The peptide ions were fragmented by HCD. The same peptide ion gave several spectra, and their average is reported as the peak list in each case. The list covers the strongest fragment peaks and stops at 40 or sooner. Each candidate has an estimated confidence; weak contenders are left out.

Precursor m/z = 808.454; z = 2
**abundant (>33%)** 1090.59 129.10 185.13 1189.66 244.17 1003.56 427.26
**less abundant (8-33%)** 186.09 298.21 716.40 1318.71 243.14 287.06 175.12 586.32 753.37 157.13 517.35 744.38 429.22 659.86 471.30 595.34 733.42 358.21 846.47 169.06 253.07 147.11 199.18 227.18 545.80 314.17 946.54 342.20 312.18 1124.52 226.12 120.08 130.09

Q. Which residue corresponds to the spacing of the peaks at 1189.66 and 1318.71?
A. With a residue mass of 129.04, glutamate (E) matches the gap of 129.05.

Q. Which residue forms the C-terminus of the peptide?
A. That is arginine (R).

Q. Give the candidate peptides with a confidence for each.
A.
  ALLEVSGNVTDKTLR (confidence 99%)

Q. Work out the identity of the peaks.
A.
y10: 1090.59
b2: 185.13
y11: 1189.66
y9: 1003.56
b4: 427.26
b3: 298.21
y13++: 716.40
y12: 1318.71
int LE: 243.14
y1: 175.12
a2: 157.13
y4: 517.35
y12++: 659.86
y11++: 595.34
y6: 733.42
int LL-CO: 199.18
int LL: 227.18
y10++: 545.80
y8: 946.54
int LEV: 342.20